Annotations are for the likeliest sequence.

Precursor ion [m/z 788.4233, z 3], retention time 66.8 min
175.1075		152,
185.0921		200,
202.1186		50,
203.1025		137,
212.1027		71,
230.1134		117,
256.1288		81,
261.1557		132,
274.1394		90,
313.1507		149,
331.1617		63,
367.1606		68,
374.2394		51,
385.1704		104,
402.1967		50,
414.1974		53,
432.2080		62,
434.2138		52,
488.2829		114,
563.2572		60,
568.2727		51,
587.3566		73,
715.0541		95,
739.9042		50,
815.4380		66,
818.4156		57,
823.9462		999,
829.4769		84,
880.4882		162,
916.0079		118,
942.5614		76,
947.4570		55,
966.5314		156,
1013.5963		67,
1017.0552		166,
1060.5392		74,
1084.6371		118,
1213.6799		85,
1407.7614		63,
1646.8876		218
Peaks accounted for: y2 (261.1557), y3 (374.2394), y4 (488.2829), y5 (587.3566), y7 (829.4769), y8 (942.5614), y9 (1013.5963), y10 (1084.6371), y11 (1213.6799), y13 (1407.7614), y14^2+ (739.9042), y16 (1646.8876), y16^2+ (823.9462), y17^2+ (880.4882), y18^2+ (916.0079), y19^2+ (966.5314), y20^2+ (1017.0552), b2 (203.1025), b3 (331.1617), b4 (432.2080), y16-NH3^2+ (815.4380), b2-H2O (185.0921), b3-H2O (313.1507), b4-H2O (414.1974), a2 (175.1075), internal TQ-CO (202.1186), internal TQ-H2O (212.1027), internal TQ (230.1134), internal TTA-H2O (256.1288), internal TTA (274.1394), internal QTTA (402.1967), internal PAAGH (434.2138), internal PAAGHE (563.2572)
Proposed peptides:
#1 TTQTTAIPAAGHEAAIEIVNLNK, probability 99%
Chemical formula: C102H171N29O35
Theoretical neutral mass: 2362.2492 Da
Precursor error: -0.5 ppm
Share of listed intensity explained: 89%
Cleavages seen: 17 of 22
From protein: L-aspartate ABC transporter ATP-binding protein / L-glutamine ABC transporter ATP-binding protein / L-glutamate ABC transporter ATP-binding protein / L-asparagine ABC transporter ATP-binding protein (Pden_0796, A1B064)
Protein positions: 2-24
Species: Paracoccus denitrificans

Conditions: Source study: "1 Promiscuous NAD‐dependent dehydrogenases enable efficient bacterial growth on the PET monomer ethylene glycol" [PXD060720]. The sample was obtained from Paracoccus denitrificans SD1. Recorded for this sample: material: cells. The protein sample was treated with trypsin for digestion. Fragment spectra were generated by HCD and measured on Orbitrap Exploris 480.